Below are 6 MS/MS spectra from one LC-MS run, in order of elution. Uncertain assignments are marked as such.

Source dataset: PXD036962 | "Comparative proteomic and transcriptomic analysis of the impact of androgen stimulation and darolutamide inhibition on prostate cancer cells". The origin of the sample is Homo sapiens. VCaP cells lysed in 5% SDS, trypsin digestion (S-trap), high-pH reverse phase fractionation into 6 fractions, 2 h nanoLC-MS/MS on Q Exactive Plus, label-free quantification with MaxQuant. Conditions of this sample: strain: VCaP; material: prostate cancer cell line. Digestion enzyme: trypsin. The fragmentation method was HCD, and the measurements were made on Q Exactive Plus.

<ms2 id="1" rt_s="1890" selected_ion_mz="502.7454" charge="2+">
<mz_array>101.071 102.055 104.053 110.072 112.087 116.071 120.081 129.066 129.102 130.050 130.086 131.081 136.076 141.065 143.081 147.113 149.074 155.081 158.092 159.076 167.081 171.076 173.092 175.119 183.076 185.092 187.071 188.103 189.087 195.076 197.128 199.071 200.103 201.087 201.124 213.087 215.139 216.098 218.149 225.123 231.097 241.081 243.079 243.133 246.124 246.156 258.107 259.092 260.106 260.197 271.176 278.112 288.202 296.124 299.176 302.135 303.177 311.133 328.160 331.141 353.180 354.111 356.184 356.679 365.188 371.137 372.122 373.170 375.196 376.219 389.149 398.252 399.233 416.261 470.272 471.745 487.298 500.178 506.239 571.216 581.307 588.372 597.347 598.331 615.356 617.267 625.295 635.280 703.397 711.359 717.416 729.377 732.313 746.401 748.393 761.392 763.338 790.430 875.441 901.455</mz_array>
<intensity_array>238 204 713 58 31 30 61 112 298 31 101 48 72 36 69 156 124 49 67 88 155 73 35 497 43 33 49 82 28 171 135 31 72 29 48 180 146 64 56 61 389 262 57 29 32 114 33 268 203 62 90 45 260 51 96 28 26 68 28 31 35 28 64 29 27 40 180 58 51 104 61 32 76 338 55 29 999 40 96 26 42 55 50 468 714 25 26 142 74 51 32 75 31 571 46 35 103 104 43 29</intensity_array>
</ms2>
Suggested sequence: EEMQAQLR
Match confidence: 99%
Formula: C40H69N13O15S | Cleavages seen: 7 of 7 | Protein's organism: Homo sapiens
Peak labels: Q immonium 101.071 | a1 102.055 | M immonium 104.053 | R-NH3 immonium 112.087 | y1-NH3 158.092 | y1 175.119 | int(QA) 200.103 | a2 231.097 | b2-H2O 241.081 | b2 259.092 | int(MQ) 260.106 | y2-NH3 271.176 | y2 288.202 | int(QAQ) 328.160 | int(MQA) 331.141 | y6-NH3++ 365.188 | int(EMQ-H2O) 371.137 | b3-H2O 372.122 | int(EMQ) 389.149 | y3-H2O 398.252 | y3-NH3 399.233 | y3 416.261 | y4-NH3 470.272 | y4 487.298 | b4-H2O 500.178 | b5-H2O 571.216 | y5-NH3 598.331 | y5 615.356 | y6-NH3 729.377 | y6 746.401 | y7 875.441
Probably mixed in: NTSDVISAAK, charge 2, m/z 503.27; its peaks: y1 147.113 | b2 216.098 | y2 218.149 | y4 376.219 | y6 588.372 | y7 703.397 | y8 790.430

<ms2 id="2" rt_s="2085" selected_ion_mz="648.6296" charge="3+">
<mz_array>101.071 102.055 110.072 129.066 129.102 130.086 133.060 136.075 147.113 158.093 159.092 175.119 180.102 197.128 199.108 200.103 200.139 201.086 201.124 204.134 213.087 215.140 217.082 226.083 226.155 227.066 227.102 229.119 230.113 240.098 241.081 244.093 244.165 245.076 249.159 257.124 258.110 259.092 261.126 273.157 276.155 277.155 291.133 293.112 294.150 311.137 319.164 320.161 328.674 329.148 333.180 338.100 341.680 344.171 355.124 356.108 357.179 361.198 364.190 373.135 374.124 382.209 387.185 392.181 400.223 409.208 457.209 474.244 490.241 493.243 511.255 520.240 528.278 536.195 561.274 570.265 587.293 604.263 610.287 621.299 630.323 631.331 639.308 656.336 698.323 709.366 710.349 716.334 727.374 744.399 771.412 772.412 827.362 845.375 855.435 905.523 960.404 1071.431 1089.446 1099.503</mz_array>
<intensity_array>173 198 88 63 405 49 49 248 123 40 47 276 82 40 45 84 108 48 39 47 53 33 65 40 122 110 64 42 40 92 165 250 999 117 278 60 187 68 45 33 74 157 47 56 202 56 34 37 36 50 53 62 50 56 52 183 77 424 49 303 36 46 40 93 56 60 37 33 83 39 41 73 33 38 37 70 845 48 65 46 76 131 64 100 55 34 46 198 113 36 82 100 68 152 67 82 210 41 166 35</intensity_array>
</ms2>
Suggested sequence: AKAEQQAQEDEEPEWR
Match confidence: 98%
Formula: C81H122N24O32 | Cleavages seen: 13 of 15 | Protein's organism: Homo sapiens
Peak labels: Q immonium 101.071 | E immonium 102.055 | y1-NH3 158.093 | W immonium 159.092 | y1 175.119 | b2 200.139 | y4++ 294.150 | int(AEQ-H2O) 311.137 | b6-NH3++ 320.161 | b6++ 328.674 | int(AEQ) 329.148 | y2-NH3 344.171 | int(QED-H2O) 355.124 | y2 361.198 | b7++ 364.190 | int(QED) 373.135 | b4-H2O 382.209 | b4 400.223 | y3 490.241 | b5-NH3 511.255 | b5 528.278 | y4-NH3 570.265 | y4 587.293 | b6-NH3 639.308 | b6 656.336 | y5-H2O 698.323 | b7-H2O 709.366 | b7-NH3 710.349 | y5 716.334 | b7 727.374 | y6-H2O 827.362 | y6 845.375 | b8 855.435 | y7 960.404 | y8-H2O 1071.431 | y8 1089.446 | b10 1099.503

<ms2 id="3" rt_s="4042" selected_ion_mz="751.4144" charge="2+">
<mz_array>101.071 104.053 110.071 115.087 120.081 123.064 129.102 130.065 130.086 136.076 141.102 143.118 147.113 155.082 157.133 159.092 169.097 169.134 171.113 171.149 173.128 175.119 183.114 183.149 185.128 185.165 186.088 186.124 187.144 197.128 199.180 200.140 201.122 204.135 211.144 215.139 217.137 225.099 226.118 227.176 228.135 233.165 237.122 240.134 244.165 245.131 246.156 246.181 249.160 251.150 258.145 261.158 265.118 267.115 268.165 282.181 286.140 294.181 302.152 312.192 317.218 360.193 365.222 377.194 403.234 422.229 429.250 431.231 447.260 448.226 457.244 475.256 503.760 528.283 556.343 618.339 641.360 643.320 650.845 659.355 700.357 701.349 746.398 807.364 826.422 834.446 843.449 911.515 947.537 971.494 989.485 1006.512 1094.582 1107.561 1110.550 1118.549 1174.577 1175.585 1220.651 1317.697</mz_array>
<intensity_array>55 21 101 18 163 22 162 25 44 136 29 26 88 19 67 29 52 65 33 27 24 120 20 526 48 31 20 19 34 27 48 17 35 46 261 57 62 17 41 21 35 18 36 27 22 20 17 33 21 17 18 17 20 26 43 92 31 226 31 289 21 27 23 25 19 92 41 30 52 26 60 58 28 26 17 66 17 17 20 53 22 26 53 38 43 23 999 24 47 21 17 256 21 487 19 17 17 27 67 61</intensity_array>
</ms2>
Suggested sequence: LAPITYPQGLAMAR
Match confidence: 99%
Formula: C68H112N18O18S | Cleavages seen: 10 of 13 | Protein's organism: Homo sapiens
Peak labels: Q immonium 101.071 | M immonium 104.053 | Y immonium 136.076 | int(AP-CO) 141.102 | int(GL-CO) 143.118 | a2 157.133 | int(AP) 169.097 | int(GL) 171.113 | y1 175.119 | int(PI-CO) 183.149 | b2 185.128 | int(QG) 186.088 | int(IT-CO) 187.144 | int(IT-H2O) 197.128 | int(PI) 211.144 | int(IT) 215.139 | int(PQ) 226.118 | int(TY-CO) 237.122 | y2 246.156 | int(TY) 265.118 | b3 282.181 | int(PIT-H2O) 294.181 | int(PIT) 312.192 | y3 377.194 | y8++ 422.229 | int(PITY) 475.256 | y9++ 503.760 | y6 618.339 | b6-H2O 641.360 | y12-NH3++ 650.845 | y12++ 659.355 | y7 746.398 | y8-NH3 826.422 | y8 843.449 | y9-NH3 989.485 | y9 1006.512 | y10 1107.561 | y11 1220.651 | y12 1317.697

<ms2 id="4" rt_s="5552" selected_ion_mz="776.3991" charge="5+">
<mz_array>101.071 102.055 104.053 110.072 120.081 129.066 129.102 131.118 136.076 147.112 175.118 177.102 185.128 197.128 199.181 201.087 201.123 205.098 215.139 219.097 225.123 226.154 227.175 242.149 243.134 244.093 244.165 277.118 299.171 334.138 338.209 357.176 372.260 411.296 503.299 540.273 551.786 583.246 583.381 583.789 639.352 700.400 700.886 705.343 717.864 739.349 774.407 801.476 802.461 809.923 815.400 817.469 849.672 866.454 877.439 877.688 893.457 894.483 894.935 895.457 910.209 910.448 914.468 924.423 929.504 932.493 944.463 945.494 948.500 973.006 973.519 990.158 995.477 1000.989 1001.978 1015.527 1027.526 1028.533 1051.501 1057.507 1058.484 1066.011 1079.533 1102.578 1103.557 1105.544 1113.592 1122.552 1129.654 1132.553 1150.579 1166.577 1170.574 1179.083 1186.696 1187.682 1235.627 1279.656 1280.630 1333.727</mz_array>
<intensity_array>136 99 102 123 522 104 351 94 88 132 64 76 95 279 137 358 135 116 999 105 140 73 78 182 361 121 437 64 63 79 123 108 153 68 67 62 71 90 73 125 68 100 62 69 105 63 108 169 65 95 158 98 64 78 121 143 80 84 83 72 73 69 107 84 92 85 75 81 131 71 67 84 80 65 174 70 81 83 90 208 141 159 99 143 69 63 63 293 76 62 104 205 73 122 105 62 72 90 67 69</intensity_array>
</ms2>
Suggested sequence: EIIQDVTLHDLDVANARPQGGQDILSMM(ox)GQLMKPK
Match confidence: 75%
Runners-up: EIIQDVTLHDLDVANARPQGGQDILSM(ox)MGQLMKPK - 10%
Protein's organism: Homo sapiens
Peak labels (best match): Q immonium 101.071 | a1 102.055 | M immonium 104.053 | H immonium 110.072 | y1-H2O 129.102 | y1 147.112 | a2 215.139 | b2-H2O 225.123 | y2-H2O 226.154 | b2 243.134 | y2 244.165 | int(GQL) 299.171 | b3-H2O 338.209 | int(IQD) 357.176 | y3 372.260 | y4 503.299 | y9++ 540.273 | int(PQGGQD) 583.246 | y10++ 583.789 | y8 948.500 | y9 1079.533 | y10-CH4SO 1102.578 | y10 1166.577 | y11 1279.656

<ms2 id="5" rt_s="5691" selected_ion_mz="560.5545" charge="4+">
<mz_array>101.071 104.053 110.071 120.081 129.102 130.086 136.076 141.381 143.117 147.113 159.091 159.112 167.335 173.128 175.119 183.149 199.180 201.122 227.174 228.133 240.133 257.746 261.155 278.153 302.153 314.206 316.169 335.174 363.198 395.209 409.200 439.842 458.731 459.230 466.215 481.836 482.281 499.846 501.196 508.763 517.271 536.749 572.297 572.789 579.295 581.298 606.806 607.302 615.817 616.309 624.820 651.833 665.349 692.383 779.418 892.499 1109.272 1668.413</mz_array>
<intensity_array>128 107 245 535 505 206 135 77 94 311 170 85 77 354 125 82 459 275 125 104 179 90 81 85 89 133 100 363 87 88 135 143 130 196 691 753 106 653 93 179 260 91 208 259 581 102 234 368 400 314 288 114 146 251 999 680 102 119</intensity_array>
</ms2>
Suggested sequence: QKEQSPHVVQSVISLIMGMK
Match confidence: 99%
Formula: C97H167N27O29S2 | Cleavages seen: 11 of 19 | Protein's organism: Homo sapiens
Peak labels: a1 101.071 | M immonium 104.053 | H immonium 110.071 | b2-H2O++ 120.081 | y1-H2O 129.102 | y1-NH3 130.086 | y1 147.113 | int(IS-CO) 173.128 | int(LI-CO) 199.180 | int(IS) 201.122 | int(LI) 227.174 | int(VQ) 228.133 | b2-NH3 240.133 | y2 278.153 | int(IMG) 302.153 | int(ISL) 314.206 | y3 335.174 | b7-H2O++ 409.200 | b8-H2O++ 458.731 | b8-NH3++ 459.230 | y4 466.215 | b9-NH3++ 508.763 | b9++ 517.271 | b10-H2O++ 572.297 | b10-NH3++ 572.789 | y5 579.295 | b10++ 581.298 | b11-H2O++ 615.817 | b11-NH3++ 616.309 | b11++ 624.820 | b12-H2O++ 665.349 | y6 692.383 | y7 779.418 | y8 892.499

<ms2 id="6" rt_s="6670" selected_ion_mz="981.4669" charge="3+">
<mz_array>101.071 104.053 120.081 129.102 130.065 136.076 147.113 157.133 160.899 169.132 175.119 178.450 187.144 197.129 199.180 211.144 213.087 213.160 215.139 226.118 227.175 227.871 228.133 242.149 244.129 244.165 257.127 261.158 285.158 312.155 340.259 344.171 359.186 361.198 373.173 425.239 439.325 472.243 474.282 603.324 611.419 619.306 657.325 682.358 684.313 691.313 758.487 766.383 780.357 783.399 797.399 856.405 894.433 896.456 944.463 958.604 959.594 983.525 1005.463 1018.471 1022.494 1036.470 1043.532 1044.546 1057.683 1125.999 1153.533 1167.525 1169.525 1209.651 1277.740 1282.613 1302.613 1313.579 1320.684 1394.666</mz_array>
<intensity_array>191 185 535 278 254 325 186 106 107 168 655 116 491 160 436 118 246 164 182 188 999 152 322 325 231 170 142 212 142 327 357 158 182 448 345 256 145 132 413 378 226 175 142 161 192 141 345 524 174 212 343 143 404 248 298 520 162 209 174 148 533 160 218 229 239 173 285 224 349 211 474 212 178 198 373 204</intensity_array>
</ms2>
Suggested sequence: DKEPDVLFVGDSMVQLM(ox)QQYEIWR
Match confidence: 50%
Runners-up: DKEPDVLFVGDSM(ox)VQLMQQYEIWR - 40%
Protein's organism: Homo sapiens
Peak labels (best match): Q immonium 101.071 | M immonium 104.053 | F immonium 120.081 | Y immonium 136.076 | y1 175.119 | b2-H2O 226.118 | b2 244.129 | int(PDV) 312.155 | y2-NH3 344.171 | y2 361.198 | b3 373.173 | int(PDVL) 425.239 | y3 474.282 | y4 603.324 | b6 684.313 | y5 766.383 | b7-NH3 780.357 | b7 797.399 | y6 894.433 | b8 944.463 | y7-NH3 1005.463 | y7 1022.494 | b9 1043.532 | y8 1169.525 | y9 1282.613 | b12 1302.613